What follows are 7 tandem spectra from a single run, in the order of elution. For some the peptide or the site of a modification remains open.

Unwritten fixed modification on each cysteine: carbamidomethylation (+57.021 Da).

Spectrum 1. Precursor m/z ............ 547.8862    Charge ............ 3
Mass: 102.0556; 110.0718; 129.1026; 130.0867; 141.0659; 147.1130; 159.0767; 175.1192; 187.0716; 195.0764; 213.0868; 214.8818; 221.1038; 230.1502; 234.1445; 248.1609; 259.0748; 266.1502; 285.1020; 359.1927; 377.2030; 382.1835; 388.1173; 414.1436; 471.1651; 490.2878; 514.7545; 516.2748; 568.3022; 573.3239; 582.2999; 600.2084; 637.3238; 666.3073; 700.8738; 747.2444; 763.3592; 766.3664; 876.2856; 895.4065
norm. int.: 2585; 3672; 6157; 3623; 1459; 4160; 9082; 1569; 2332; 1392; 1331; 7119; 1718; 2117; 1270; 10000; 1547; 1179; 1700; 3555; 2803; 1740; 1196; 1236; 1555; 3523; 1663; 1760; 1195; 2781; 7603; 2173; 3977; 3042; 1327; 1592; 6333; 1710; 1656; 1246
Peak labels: y1 +K 147.11 | y2 +T 248.16 | y3 +E 377.20 | y4 +I 490.29 | y5 +M[+15.9949] 637.32 | y6 +E 766.37 | y7 +E 895.41 | b2 +DA 187.07 | b6 747.24 | b7 +E 876.29 | y1-H2O 129.10 | y1-NH3 130.09 | y2-H2O 230.15 | y3-H2O 359.19 | y5-CH4SO 573.32 | a2 159.08 | immonium E 102.06 | immonium H 110.07
Candidate peptides:
#1 DAMHEM[+31.9898]EEM[+15.9949]IETK: 0.60
#2 DAM[+31.9898]HEMEEM[+15.9949]IETK: 0.30
Localization is not certain.

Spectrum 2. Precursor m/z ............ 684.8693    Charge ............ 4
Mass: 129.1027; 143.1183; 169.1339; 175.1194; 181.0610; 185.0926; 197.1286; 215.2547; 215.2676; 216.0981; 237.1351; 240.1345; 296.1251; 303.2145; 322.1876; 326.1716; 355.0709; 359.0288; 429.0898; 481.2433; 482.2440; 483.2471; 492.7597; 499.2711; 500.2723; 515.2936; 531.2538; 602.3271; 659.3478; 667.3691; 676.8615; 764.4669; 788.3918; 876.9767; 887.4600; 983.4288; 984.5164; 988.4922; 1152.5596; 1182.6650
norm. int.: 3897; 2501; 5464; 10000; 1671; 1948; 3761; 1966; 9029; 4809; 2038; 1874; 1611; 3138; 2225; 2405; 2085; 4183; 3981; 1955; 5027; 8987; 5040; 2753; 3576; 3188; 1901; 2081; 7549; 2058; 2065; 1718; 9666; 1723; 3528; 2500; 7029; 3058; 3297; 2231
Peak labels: y2 +RK 303.21 | y4 +PD 515.29 | y5 +S 602.33 | y6 +G 659.35 | y7 +E 788.39 | y8 +V 887.46 | y9 +P 984.52 | y9(2+) 492.76 | b9 988.49 | y1-H2O 129.10 | b3-H2O 296.13 | a2 185.09 | int. AAP 240.13 | int. PVE 326.17
Candidate peptides:
#1 DPTQKPSPHPVKPLSAAPVEGSPDRK isolated at M+1: 0.90
Order taken from the database: D1-H9, P10-A17, P23-D24, R25-K26

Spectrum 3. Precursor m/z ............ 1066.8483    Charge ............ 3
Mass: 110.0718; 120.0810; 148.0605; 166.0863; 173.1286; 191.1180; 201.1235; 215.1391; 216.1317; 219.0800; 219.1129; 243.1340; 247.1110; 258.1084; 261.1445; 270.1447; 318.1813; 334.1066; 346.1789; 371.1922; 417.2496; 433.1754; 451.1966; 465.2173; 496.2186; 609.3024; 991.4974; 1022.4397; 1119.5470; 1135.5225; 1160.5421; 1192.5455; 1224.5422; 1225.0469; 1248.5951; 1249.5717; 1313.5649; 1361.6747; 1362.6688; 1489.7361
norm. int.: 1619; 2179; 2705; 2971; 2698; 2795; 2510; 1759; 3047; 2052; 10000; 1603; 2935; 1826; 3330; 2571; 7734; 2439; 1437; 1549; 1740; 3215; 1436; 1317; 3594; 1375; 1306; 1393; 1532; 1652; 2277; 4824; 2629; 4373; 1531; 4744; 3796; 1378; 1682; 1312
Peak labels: y1 +E 148.06 | y2 +L 261.14 | b2 +LE 243.13 | b3 +Q 371.19 | b8 991.50 | b9 +Q 1119.55 | b10 +E 1248.60 | b11 +L 1361.67 | b12 +Q 1489.74 | a2 215.14 | immonium H 110.07 | b11 M+1 1362.67
Candidate peptides:
#1 LEQNQQHLQELQQEKEELM[+15.9949]QELSSLE isolated at M+1: 0.90
Order taken from the database: L1-E2, N4-L8, Q13-S24

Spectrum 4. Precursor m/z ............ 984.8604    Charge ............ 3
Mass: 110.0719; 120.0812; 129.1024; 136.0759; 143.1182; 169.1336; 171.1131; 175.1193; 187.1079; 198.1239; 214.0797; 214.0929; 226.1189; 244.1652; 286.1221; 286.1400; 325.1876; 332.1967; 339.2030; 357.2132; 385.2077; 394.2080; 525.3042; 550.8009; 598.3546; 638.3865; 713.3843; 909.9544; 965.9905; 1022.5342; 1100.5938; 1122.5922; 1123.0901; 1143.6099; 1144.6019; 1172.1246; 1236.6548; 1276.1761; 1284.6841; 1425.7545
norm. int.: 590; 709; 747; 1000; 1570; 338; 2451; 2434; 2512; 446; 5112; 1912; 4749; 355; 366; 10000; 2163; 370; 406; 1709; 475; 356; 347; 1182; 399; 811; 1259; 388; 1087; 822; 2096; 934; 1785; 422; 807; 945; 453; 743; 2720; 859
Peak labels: y1 +R 175.12 | y8 1100.59 | y8(2+) 550.80 | y11 +LPN[+0.9840] 1425.75 | y11(2+) 713.38 | y15(2+) 965.99 | y16(2+) +I 1022.53 | y18(2+) +SL 1122.59 | y19(2+) +V 1172.12 | y21(2+) +PQ 1284.68 | b2 +GL 171.11 | b3 +D 286.14 | b4 +V 385.21 | y21-NH3(2+) 1276.18 | a2 143.12 | a4 357.21 | int. VS 187.11 | int. PQ-CO 198.12 | int. PQ 226.12 | int. VPQ 325.19 | int. PQVSL 525.30 | int. PQVSLI 638.39 | immonium H 110.07 | immonium Y 136.08 | y18(2+) M+1 1123.09
Candidate peptides:
#1 GLDVPQVSLIINYDLPN[+0.9840]NRELYIHR: 0.90
Precursor mass error: +3.0 ppm | Order taken from the database: G1-L2, P5-Q6, S8-L9, I11-D14, L15-N17, N18-H24

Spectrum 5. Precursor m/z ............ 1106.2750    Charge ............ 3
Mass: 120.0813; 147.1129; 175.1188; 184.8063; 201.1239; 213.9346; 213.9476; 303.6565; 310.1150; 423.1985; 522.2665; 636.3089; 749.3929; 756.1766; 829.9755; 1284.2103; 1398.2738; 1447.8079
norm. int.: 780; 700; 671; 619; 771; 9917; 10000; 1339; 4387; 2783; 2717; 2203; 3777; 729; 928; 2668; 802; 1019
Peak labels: y1 +R 175.12 | y24(2+) 1284.21 | b3 +DGH 310.12 | b4 +L 423.20 | b5 +V 522.27 | b6 +N 636.31 | b7 +L 749.39 | int. SL 201.12 | immonium F 120.08
Candidate peptides:
#1 DGHLVNLPVSLLVEGDIIALRPGQESFASLR isolated at M+1: 0.60

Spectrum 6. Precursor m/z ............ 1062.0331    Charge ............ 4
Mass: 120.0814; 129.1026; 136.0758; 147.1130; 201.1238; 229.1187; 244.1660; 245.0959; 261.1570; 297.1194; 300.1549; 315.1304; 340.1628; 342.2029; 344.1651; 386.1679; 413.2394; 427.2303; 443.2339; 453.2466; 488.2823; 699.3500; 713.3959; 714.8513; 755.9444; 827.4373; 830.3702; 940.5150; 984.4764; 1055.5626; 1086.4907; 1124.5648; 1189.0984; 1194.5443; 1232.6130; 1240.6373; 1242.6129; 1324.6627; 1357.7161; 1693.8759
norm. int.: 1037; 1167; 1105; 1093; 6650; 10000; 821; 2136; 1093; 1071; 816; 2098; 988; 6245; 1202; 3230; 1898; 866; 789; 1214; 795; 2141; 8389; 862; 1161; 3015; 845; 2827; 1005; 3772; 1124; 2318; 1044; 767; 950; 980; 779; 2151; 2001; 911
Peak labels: y1 +K 147.11 | y2 +N 261.16 | y4 +NI 488.28 | y6 +PQ 713.40 | y7 +N 827.44 | y8 +L 940.52 | y9 +D 1055.56 | y20(2+) 1124.56 | y21(2+) +E 1189.10 | y22(2+) +S 1232.61 | b2 +DL 229.12 | b3 +I 342.20 | b4 +A 413.24 | b12 1242.61 | b26(2+) 1324.66 | y1-H2O 129.10 | a2 201.12 | int. PM[+15.9949] 245.10 | int. IAD 300.15 | int. NPQ 340.16 | int. PM[+15.9949]V 344.17 | int. PM[+15.9949]VV 443.23 | int. LNPQ 453.25
Candidate peptides:
#1 DLIADSNPM[+15.9949]VVANAVAALSEISESHPNSN[+0.9840]LLDLNPQNINK: 0.40
#2 DLIADSNPM[+15.9949]VVANAVAALSEISESHPN[+0.9840]SNLLDLNPQNINK: 0.30
Localization is not certain.

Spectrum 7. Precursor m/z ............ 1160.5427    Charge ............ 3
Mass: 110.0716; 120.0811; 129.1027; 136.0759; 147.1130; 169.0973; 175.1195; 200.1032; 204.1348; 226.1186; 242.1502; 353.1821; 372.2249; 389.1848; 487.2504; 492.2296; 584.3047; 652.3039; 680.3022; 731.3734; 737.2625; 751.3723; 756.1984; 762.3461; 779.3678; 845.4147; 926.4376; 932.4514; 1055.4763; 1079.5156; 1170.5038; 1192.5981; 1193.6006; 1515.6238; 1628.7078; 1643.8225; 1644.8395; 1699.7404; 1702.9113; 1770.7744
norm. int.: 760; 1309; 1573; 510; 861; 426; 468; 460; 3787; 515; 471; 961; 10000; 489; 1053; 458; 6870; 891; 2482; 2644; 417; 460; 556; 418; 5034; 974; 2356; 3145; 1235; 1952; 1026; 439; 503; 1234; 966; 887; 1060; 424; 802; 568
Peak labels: y1 +K 147.11 | y2 +G 204.13 | y4 +PA 372.22 | y5 +D 487.25 | y6 +P 584.30 | y7 +F 731.37 | y8 +N 845.41 | y9 +S 932.45 | y10 +F 1079.52 | y11 +L 1192.60 | b6 680.30 | b7 +V 779.37 | b8 +F 926.44 | b9 +E 1055.48 | b10 +D 1170.50 | b13 +SEE 1515.62 | b14 +L 1628.71 | b15 +A 1699.74 | b16 +A 1770.77 | y1-H2O 129.10 | y15-CH4SO 1644.84 | b7-NH3 762.35 | a6 652.30 | a7 751.37 | int. PA 169.10 | int. AQ 200.10 | int. PAG 226.12 | int. QL 242.15 | int. LQM[+15.9949] 389.18 | immonium H 110.07 | immonium F 120.08 | y11 M+1 1193.60
Candidate peptides:
#1 HEENGLVFEDSEELAAQLQM[+15.9949]LFSNFPDPAGK isolated at M+1: 0.99
Order taken from the database: H1-L6, S11-E13, Q17-M20, P28-A29

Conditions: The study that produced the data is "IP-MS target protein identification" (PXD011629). Recorded for this sample: material: SDS-PAGE gel band of immunoprecipitate; treatment: immunoprecipitation with monoclonal antibody; extract: antibody pull-down, in-gel digest. The proteins were cleaved with trypsin. Fragmented using HCD.